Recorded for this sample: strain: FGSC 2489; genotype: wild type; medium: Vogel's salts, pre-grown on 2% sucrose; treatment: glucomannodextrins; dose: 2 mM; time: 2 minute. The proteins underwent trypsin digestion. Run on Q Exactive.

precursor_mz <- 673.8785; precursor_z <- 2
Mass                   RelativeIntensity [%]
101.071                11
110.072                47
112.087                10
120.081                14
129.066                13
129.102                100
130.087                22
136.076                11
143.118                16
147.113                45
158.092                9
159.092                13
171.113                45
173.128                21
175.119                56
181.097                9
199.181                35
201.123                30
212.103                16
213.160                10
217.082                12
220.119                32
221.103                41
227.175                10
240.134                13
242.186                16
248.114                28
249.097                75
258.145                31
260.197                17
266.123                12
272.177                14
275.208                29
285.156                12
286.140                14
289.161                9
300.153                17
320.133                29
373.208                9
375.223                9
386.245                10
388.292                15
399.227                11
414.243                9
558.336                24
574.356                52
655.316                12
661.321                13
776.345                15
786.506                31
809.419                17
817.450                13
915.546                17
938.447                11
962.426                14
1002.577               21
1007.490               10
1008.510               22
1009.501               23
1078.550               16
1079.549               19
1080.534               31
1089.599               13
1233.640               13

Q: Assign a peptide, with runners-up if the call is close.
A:
#1 LGSSSELVGEIKK (prob. 99%)

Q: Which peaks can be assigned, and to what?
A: 147.11 (y1), 275.21 (y2), 388.29 (y3), 574.36 (y5), 786.51 (y7), 915.55 (y8), 1002.58 (y9), 171.11 (b2), 258.15 (b3), 129.10 (y1-H2O), 130.09 (y1-NH3), 240.13 (b3-H2O), 143.12 (a2), 286.14 (VGE internal), 300.15 (GEI internal), 399.23 (ELVG internal)

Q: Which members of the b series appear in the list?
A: b2 and b3.

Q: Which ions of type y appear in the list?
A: y1, y2, y3, y5, y7, y8 and y9.